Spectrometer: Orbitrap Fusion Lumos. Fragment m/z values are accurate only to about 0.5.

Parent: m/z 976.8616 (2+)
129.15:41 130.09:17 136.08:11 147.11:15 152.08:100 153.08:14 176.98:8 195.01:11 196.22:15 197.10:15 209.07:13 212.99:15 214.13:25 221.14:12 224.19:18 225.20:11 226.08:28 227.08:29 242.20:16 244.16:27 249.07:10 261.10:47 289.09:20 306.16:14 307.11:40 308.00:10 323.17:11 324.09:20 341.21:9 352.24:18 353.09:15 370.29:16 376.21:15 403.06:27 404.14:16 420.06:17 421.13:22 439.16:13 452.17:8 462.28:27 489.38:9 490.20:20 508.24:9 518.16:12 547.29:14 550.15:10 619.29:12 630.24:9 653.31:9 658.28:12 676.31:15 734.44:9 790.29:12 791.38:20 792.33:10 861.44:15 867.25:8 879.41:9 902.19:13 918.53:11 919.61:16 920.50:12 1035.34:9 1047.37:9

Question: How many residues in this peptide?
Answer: 16 residues.

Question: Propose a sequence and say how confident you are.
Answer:
1. QLQHGEDEDS(ph)DNEDNK	99%

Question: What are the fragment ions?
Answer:
129.15 → y1-H2O
147.11 → y1
214.13 → a2
224.19 → b2-H2O
242.20 → b2
244.16 → y2-NH3
261.10 → y2
352.24 → b3-H2O
370.29 → b3
376.21 → y3
489.38 → b4-H2O
490.20 → b4-NH3
547.29 → b5-NH3
619.29 → y5
676.31 → b6-NH3
734.44 → y6
790.29 → b7-H2O
791.38 → b7-NH3
792.33 → b7-NH3 M+1
1035.34 → b9-NH3
1047.37 → y9-H3PO4

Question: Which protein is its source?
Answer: Myb-binding protein 1A (Mybbp1a, Q7TPV4), residues 713 to 728.

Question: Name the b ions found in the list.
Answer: b2 and b3.